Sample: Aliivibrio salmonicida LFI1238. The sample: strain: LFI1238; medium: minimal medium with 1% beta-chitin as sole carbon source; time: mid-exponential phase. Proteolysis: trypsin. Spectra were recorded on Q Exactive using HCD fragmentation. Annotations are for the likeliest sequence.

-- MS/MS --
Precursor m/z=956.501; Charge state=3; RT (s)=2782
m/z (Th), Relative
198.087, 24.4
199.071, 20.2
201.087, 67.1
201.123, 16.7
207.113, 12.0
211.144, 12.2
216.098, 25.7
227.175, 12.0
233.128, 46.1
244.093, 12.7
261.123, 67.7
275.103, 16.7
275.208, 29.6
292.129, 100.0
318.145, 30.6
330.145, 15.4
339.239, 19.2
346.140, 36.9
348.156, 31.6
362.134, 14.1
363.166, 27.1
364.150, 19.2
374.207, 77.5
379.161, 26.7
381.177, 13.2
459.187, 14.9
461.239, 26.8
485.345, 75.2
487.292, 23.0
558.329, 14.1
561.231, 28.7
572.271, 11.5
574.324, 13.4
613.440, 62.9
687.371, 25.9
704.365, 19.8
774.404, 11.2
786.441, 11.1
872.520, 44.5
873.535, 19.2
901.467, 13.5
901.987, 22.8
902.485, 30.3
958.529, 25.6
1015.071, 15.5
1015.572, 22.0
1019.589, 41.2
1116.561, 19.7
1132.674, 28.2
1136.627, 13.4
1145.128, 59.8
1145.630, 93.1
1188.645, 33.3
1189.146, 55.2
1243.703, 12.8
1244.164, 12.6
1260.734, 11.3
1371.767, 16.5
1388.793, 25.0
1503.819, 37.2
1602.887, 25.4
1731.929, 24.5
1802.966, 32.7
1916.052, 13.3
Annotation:
292.129 → internal YQ
1145.630 → y20(2+)+i
374.207 → internal PYL
485.345 → y4
261.123 → internal PY
201.087 → b2
613.440 → y5
1145.128 → y20(2+)
1189.146 → y21(2+)+i
233.128 → internal PY-CO
872.520 → y8
1019.589 → y9
1503.819 → y13
346.140 → b3-H2O
1188.645 → y21(2+)
1802.966 → y16
348.156 → internal SPY
902.485 → y16(2+)+i
275.208 → y2
561.231 → b5-H2O
1132.674 → y10
363.166 → internal AYQ
461.239 → internal SPYL
379.161 → internal YQS
687.371 → internal PYLLAE
216.098 → internal QS
958.529 → y17(2+)
1602.887 → y14
1388.793 → y12
1731.929 → y15
198.087 → internal QS-H2O
487.292 → internal PYLL
901.987 → y16(2+)
1015.572 → y18(2+)+i
364.150 → b3
339.239 → internal KPI
1371.767 → y12-NH3
1015.071 → y18(2+)
330.145 → internal SPY-H2O
558.329 → y10-NH3(2+)
1916.052 → y17
1243.703 → y11-NH3
244.093 → internal DQ
1244.164 → y22-NH3(2+)
211.144 → internal PI
227.175 → internal LL
1260.734 → y11
Peptide: EAYQSPYLLAEVDQQLFGSDKPIKK
ID confidence: confident, 99%
Formula: C131H203N31O41 | Intensity explained: 85% | Cleavages seen: 18 of 24 | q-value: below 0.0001 | Protein's organism: Aliivibrio salmonicida | Neutral mass: 2866.481 Da | Residues the ladder does not order: E1-A2, P6-Y7, G18-D20, P22-I23